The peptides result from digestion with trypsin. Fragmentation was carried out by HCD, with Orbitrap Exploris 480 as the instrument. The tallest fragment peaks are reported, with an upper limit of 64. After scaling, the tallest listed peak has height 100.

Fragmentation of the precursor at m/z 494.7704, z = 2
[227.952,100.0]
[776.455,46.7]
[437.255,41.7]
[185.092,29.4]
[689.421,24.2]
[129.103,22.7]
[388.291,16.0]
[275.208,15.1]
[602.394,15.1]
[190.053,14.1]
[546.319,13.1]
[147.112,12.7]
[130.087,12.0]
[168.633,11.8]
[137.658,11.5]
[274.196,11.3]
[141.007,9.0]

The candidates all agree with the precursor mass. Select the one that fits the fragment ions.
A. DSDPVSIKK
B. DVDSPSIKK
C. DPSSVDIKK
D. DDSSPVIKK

C, DPSSVDIKK. Matched fragment ions of the b and y series: 4 for A, 4 for B, 7 for C and 4 for D.

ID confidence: 99%
Matched peaks:
129.103,y1-H2O
130.087,y1-NH3
147.112,y1
185.092,a2
275.208,y2
388.291,y3
437.255,y8++
602.394,y5
689.421,y6
776.455,y7